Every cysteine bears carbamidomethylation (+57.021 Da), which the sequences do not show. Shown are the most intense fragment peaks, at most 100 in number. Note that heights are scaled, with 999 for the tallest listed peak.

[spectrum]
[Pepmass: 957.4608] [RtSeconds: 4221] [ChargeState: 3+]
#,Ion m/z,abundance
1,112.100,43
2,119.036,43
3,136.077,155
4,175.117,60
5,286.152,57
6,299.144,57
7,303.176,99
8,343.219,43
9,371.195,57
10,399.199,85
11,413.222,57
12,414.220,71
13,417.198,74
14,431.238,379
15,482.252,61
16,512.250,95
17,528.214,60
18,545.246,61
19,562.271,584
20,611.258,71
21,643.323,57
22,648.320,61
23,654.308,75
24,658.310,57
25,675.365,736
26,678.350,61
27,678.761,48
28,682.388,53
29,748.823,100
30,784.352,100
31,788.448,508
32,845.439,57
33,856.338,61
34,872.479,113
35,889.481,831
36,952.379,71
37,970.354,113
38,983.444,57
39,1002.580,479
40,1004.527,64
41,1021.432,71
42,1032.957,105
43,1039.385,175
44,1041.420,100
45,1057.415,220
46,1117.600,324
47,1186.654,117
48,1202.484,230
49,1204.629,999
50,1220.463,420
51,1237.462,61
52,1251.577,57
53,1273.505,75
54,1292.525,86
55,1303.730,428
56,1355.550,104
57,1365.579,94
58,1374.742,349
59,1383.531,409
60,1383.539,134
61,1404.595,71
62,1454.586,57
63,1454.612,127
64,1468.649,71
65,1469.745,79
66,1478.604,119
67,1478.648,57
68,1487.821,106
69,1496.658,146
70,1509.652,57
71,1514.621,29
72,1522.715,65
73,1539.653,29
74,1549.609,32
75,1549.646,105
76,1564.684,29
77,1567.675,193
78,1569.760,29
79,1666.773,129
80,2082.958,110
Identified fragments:
175.117	y1+
303.176	y2+
431.238	y3+
562.271	y4+
675.365	y5+
788.448	y6+
889.481	y7+
1002.580	y8+
1117.600	y9+
1204.629	y10+
1374.742	y12+
1487.821	y13+
856.338	b9+
1057.415	b11+
1220.463	b12+
1383.539	b13+
1496.658	b14+
748.823	b14++
1567.675	b15+
784.352	b15++
2082.958	b20+
286.152	y2-NH3+
413.222	y3-H2O+
545.246	y4-NH3+
872.479	y7-NH3+
952.379	b10-H2O+
1202.484	b12-H2O+
1478.604	b14-H2O+
1549.646	b15-H2O+
1032.957	b20-H2O++
1355.550	a13+
417.198	internal SDLT
136.077	immonium Y
Leading candidate: GDSGLSHSDNSYYLAVSDLTLLMQQR, probability 0.99
Modified residues: none
Formula: C122H192N34O44S
Calculated monoisotopic mass: 2869.3552 Da
Precursor error: +1.9 ppm
Cleavages seen: 16 of 25
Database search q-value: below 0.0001
Organism: Mus musculus
Neutral mass: 2869.361 Da

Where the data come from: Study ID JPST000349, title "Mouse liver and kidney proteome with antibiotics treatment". The sample under study is from Mus musculus. Proteolysis was carried out with trypsin. Tandem mass spectra were obtained on TripleTOF 5600.